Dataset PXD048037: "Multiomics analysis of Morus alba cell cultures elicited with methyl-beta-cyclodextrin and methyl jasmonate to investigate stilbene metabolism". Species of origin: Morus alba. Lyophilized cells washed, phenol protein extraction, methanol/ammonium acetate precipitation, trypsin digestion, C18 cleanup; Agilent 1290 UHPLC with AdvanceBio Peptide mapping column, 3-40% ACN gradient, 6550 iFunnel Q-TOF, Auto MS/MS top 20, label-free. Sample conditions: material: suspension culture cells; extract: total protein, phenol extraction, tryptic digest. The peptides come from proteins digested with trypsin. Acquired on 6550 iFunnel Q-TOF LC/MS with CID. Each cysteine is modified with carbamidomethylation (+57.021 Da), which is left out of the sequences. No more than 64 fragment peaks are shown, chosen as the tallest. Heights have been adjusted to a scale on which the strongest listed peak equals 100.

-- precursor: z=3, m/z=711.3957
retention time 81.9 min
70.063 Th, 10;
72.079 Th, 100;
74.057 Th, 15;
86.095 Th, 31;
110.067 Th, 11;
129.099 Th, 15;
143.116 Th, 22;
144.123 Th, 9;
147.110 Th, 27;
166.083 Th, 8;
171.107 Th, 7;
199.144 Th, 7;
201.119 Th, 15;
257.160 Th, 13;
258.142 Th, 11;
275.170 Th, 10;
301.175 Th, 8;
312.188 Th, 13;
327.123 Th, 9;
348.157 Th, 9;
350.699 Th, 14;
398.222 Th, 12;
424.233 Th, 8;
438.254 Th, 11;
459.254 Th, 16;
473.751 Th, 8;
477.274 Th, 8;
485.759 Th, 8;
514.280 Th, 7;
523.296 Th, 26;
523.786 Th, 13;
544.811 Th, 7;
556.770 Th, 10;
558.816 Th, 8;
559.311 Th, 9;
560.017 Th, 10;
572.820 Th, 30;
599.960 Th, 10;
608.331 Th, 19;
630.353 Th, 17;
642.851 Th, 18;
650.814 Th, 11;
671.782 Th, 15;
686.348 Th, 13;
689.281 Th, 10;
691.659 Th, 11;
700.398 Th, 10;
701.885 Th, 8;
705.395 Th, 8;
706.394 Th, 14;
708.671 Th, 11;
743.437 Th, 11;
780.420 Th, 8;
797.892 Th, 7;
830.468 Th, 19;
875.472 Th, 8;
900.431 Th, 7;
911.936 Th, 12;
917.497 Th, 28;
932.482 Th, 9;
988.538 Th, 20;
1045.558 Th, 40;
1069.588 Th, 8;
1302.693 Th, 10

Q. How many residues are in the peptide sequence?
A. The peptide is 20 residues long.

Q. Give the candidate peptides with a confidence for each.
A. AVGVEHIPELVASSIQNIQK (99%)

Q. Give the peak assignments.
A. {"y1": 147.110, "y2": 275.170, "y5": 630.353, "y6": 743.437, "y7": 830.468, "y8": 917.497, "y8 2+": 459.254, "y9": 988.538, "b7": 706.394, "b9": 932.482, "b10": 1045.558, "b10 2+": 523.296, "b11 2+": 572.820, "b12 2+": 608.331, "b13": 1302.693, "y2-H2O": 257.160, "y2-NH3": 258.142, "y9-H2O 2+": 485.759, "y10-H2O": 1069.588, "b10-H2O 2+": 514.280, "b13-H2O 2+": 642.851, "a2": 143.116, "prec-H2O 3+": 705.395, "imm P": 70.063, "imm V": 72.079, "imm L/I": 86.095}